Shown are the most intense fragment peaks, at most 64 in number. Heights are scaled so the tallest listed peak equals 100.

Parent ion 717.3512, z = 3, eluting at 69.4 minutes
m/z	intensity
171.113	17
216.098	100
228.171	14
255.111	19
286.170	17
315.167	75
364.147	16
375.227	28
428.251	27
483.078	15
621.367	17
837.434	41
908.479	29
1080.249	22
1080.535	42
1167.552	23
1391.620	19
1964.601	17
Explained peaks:
- 375.227: y3 +VEK
- 621.367: y5 +FV
- 837.434: y7 +SE
- 908.479: y8 +A
- 1080.535: y10 +GD
- 1167.552: y11 +S
- 216.098: b2 +SQ
- 315.167: b3 +V
- 428.251: b4 +L
Sequences that fit: {"SQVLQQAGGNSGDASEFVVEK": 0.90}
PTMs: none; Formula: C90H144N26O35; Precursor mass error: +1.4 ppm; Backbone bonds with an ion: 9 of 20; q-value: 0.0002; From protein: Cystatin domain-containing protein (RvY_11235-1, A0A1D1VFF2); Organism: Ramazzottius varieornatus

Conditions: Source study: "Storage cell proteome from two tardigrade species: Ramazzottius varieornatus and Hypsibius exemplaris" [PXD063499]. Species listed for the study: Ramazzottius varieornatus and Hypsibius exemplaris. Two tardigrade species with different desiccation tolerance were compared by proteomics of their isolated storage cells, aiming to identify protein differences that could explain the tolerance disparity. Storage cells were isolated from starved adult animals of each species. The sample: material: storage cells; treatment: starved 48 h. For digestion, trypsin was used. The instrument was Orbitrap Exploris 480, and the fragmentation method was HCD.